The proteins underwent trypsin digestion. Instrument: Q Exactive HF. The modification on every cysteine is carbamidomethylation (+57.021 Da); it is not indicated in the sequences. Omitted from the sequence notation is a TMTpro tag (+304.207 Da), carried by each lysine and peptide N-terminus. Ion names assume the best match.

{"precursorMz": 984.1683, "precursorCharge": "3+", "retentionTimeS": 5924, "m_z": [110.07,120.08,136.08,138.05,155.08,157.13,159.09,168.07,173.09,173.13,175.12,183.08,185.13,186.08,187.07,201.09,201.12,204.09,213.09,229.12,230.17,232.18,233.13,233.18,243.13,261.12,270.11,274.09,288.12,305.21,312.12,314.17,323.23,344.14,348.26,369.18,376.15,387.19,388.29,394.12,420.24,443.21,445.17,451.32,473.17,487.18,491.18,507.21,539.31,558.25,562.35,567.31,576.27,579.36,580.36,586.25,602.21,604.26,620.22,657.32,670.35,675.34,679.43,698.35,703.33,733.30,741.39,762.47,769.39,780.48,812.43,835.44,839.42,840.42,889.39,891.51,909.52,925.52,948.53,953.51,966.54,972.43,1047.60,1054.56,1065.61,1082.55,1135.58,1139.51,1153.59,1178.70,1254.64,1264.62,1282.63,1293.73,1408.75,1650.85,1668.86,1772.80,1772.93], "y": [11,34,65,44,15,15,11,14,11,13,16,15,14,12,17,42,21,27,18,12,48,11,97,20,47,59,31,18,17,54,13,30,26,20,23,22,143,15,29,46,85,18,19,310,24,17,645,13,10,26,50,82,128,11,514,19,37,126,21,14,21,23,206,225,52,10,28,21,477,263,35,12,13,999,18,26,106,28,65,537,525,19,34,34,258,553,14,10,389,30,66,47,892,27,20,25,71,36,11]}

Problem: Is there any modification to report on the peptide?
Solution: Nope.

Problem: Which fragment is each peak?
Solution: 451.32 y1+ +K; 580.36 y2+ +E; 679.43 y3+ +V; 780.48 y4+ +T; 909.52 y5+ +E; 966.54 y6+ +G; 1065.61 y7+ +V; 1178.70 y8+ +I; 1293.73 y9+ +D; 1408.75 y10+ +D; 1668.86 y12+ +PY; 420.24 b1+ +D; 567.31 b2+ +F; 698.35 b3+ +M; 769.39 b4+ +A; 840.42 b5+ +A; 953.51 b6+ +L; 1082.55 b7+ +E; 1153.59 b8+ +A; 1282.63 b9+ +E; 1772.80 b13+; 562.35 y2-H2O+; 762.47 y4-H2O+; 891.51 y5-H2O+; 948.53 y6-H2O+; 1047.60 y7-H2O+; 1650.85 y12-H2O+; 1135.58 b8-H2O+; 1264.62 b9-H2O+; 539.31 a2+; 670.35 a3+; 741.39 a4+; 812.43 a5+; 925.52 a6+; 1054.56 a7+; 1254.64 a9+; 157.13 int. AL-CO; 173.09 int. EA-CO; 173.13 int. TV-CO; 183.08 int. EA-H2O; 185.13 int. AL; 187.07 int. GE; 201.09 int. EA; 201.12 int. TV; 229.12 int. DI; 233.13 int. PY-CO; 243.13 int. LE; 261.12 int. PY; 270.11 int. GET-H2O; 288.12 int. GET; 314.17 int. ALE; 344.14 int. DDI; 376.15 int. PYD; 387.19 int. VGET; 394.12 int. YDD; 443.21 int. LEAE; 491.18 int. PYDD; 507.21 int. YDDI; 604.26 int. PYDDI; 703.33 int. PYDDIV; 120.08 imm. F; 136.08 imm. Y; 305.21 tag ion

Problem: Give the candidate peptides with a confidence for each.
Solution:
1. DFMAALEAEPYDDIVGETVEK [99%]